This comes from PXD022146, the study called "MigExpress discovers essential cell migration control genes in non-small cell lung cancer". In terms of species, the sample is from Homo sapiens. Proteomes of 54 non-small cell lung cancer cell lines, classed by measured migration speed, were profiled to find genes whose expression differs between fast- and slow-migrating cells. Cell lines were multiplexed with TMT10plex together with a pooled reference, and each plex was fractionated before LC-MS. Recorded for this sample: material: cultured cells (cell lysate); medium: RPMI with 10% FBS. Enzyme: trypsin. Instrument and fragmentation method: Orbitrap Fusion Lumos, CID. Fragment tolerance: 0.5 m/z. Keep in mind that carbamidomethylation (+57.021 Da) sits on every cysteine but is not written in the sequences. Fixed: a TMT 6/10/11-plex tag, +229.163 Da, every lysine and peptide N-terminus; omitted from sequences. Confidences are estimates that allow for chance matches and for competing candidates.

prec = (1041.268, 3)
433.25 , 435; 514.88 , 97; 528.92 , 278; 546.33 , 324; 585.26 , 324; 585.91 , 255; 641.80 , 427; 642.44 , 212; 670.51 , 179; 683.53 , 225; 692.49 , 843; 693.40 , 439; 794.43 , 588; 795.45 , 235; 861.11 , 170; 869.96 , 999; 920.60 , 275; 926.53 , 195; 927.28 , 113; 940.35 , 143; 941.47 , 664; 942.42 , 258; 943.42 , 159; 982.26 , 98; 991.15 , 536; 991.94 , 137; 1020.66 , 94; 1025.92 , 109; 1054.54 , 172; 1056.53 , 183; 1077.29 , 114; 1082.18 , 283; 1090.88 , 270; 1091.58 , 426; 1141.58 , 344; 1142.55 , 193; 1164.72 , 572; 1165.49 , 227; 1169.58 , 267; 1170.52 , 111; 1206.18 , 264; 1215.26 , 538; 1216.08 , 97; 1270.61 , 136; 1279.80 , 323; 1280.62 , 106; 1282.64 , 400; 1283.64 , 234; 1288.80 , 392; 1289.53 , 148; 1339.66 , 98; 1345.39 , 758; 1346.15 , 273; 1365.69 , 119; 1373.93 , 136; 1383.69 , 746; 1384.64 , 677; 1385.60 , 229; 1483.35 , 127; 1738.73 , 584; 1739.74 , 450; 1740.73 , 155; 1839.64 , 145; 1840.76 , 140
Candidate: RVTNVGSLLLTPQENESLFTFLGK
How sure: 99%
Close rivals: none
Share of listed intensity explained: 80%
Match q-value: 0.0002
Protein's organism: Homo sapiens
Neutral mass: 3120.782 Da
Order not shown by the fragments: R1-L8, P12-E14
Assignments:
433.25 , 435 [y2]; 514.88 , 97 [?]; 528.92 , 278 [b8²⁺]; 546.33 , 324 [y3]; 585.26 , 324 [b9²⁺]; 585.91 , 255 [?]; 641.80 , 427 [b10²⁺]; 642.44 , 212 [?]; 670.51 , 179 [?]; 683.53 , 225 [?]; 692.49 , 843 [b11²⁺]; 693.40 , 439 [y4]; 794.43 , 588 [y5]; 795.45 , 235 [y5 iso1]; 861.11 , 170 [?]; 869.96 , 999 [y13²⁺ or b14²⁺]; 920.60 , 275 [y14²⁺]; 926.53 , 195 [b15²⁺ or b7-NH3]; 927.28 , 113 [?]; 940.35 , 143 [?]; 941.47 , 664 [y6]; 942.42 , 258 [y6 iso1]; 943.42 , 159 [?]; 982.26 , 98 [?]; 991.15 , 536 [b16²⁺]; 991.94 , 137 [?]; 1020.66 , 94 [?]; 1025.92 , 109 [b17-NH3²⁺ or b17-H2O²⁺]; 1054.54 , 172 [y7]; 1056.53 , 183 [b8]; 1077.29 , 114 [?]; 1082.18 , 283 [b18-H2O²⁺]; 1090.88 , 270 [?]; 1091.58 , 426 [b18²⁺]; 1141.58 , 344 [y8]; 1142.55 , 193 [y8 iso1]; 1164.72 , 572 [b19²⁺]; 1165.49 , 227 [?]; 1169.58 , 267 [b9]; 1170.52 , 111 [b9 iso1]; 1206.18 , 264 [b20-H2O²⁺]; 1215.26 , 538 [b20²⁺]; 1216.08 , 97 [?]; 1270.61 , 136 [y9]; 1279.80 , 323 [b21-H2O²⁺]; 1280.62 , 106 [?]; 1282.64 , 400 [b10]; 1283.64 , 234 [b10 iso1]; 1288.80 , 392 [b21²⁺]; 1289.53 , 148 [?]; 1339.66 , 98 [?]; 1345.39 , 758 [b22²⁺]; 1346.15 , 273 [?]; 1365.69 , 119 [b11-H2O or b23-NH3²⁺]; 1373.93 , 136 [b23²⁺]; 1383.69 , 746 [b11]; 1384.64 , 677 [y10]; 1385.60 , 229 [y10 iso1]; 1483.35 , 127 [?]; 1738.73 , 584 [y13]; 1739.74 , 450 [y13 iso1]; 1740.73 , 155 [?]; 1839.64 , 145 [?]; 1840.76 , 140 [?]